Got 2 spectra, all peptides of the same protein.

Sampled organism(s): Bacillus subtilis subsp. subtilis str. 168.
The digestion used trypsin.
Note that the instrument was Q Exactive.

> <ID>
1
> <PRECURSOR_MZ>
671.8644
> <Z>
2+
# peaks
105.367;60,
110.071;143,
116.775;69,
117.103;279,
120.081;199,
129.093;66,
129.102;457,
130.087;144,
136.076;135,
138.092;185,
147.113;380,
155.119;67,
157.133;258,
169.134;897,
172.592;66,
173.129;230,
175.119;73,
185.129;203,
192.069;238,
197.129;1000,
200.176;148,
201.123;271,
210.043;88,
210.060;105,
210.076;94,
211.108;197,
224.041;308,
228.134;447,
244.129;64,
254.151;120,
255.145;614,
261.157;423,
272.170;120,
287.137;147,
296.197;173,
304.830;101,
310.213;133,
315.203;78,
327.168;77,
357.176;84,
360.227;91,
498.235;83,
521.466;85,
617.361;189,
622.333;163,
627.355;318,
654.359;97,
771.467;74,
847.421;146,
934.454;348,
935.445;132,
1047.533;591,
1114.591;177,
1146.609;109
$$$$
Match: VPVLSTQDLENK, 99%
Interpreted peaks:
ion	m/z
y1	147.113
y2	261.157
y7	847.421
y8	934.454
y9	1047.533
y10	1146.609
y11++	622.333
b2	197.129
b3	296.197
y1-H2O	129.102
y1-NH3	130.087
y2-NH3	244.129
a2	169.134
internal PVL	310.213
internal QDL	357.176

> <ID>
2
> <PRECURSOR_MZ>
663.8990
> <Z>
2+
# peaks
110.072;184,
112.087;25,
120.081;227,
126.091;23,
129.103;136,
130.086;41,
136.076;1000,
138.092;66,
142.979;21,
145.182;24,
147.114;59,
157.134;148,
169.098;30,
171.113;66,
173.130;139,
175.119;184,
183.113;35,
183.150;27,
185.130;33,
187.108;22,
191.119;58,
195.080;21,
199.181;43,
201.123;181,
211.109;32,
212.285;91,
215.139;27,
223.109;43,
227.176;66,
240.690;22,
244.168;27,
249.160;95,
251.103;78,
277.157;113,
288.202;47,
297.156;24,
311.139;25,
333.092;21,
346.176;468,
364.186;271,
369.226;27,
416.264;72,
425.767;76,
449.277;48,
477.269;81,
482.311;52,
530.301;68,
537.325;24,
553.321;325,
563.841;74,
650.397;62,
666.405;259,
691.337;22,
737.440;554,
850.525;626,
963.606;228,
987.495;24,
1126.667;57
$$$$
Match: LSYLLALHQLR, 99%
Interpreted peaks:
ion	m/z
y1	175.119
y2	288.202
y3	416.264
y4	553.321
y5	666.405
y6	737.440
y6++	369.226
y7	850.525
y7++	425.767
y8	963.606
y8++	482.311
y9	1126.667
y9++	563.841
b2	201.123
b3	364.186
b4	477.269
b2-H2O	183.113
b3-H2O	346.176
a2	173.130
a4	449.277
internal LA-CO	157.134
internal LA	185.130
internal LL-CO	199.181
internal SY-CO	223.109
internal LL	227.176
internal YL-CO	249.160
internal SY	251.103
internal YL	277.157
Imm-H	110.072
Imm-R-NH3	112.087
Imm-Y	136.076

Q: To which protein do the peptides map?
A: Type II methyltransferase M1.BsuMI (ydiO, O34939).

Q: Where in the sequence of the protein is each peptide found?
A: VPVLSTQDLENK (47-58), LSYLLALHQLR (417-427).

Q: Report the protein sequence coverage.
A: 23 of 427 residues covered (5%).